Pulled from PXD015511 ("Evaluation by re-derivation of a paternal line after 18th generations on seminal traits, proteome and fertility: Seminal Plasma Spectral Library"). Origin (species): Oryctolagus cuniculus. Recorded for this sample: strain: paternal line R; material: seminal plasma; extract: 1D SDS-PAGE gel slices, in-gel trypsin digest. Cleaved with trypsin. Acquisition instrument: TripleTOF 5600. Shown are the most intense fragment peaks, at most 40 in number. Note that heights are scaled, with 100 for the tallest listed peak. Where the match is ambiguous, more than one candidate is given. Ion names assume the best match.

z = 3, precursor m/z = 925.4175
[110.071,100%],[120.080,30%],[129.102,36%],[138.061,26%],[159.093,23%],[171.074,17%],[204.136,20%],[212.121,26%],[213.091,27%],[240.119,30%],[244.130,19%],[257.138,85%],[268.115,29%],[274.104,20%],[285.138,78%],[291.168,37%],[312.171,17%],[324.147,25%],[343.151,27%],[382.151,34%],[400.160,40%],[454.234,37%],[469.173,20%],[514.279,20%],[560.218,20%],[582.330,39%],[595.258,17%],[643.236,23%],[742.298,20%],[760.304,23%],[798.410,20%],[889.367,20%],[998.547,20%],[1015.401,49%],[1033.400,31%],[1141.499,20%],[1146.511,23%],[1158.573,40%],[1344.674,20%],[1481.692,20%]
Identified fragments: [(204.136, "y2 +GK"), (291.168, "y3 +S"), (454.234, "y4 +Y"), (582.330, "y5 +K"), (798.410, "y7 +TD"), (1158.573, "y10 +C[+57.0215]SL"), (1481.692, "y12 +HW"), (285.138, "b2 +HF"), (400.160, "b3 +D"), (760.304, "b6 +C[+57.0215]TV"), (889.367, "b7 +E"), (1033.400, "b9 +GS"), (1146.511, "b10 +I"), (129.102, "y1-H2O"), (382.151, "b3-H2O"), (643.236, "b5-H2O"), (742.298, "b6-H2O"), (1015.401, "b9-H2O"), (257.138, "a2"), (244.130, "internal DK"), (274.104, "internal EGS"), (324.147, "internal HW"), (110.071, "imm. H"), (120.080, "imm. F"), (159.093, "imm. W")]
Top candidate: HFDC[+57.0215]TVEGSIFHWC[+57.0215]SLTDKYSGK (0.99)
Mods: carbamidomethylation on C4 and carbamidomethylation on C14 | Calculated mass: 2773.2265 Da | Mass error: +1.5 ppm | Backbone bonds with an ion: 13 of 22 | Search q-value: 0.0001 | Protein match: Epididymal protein 52 (EP52-c1, O97690) | Location: 393-415 | Protein's organism: Oryctolagus cuniculus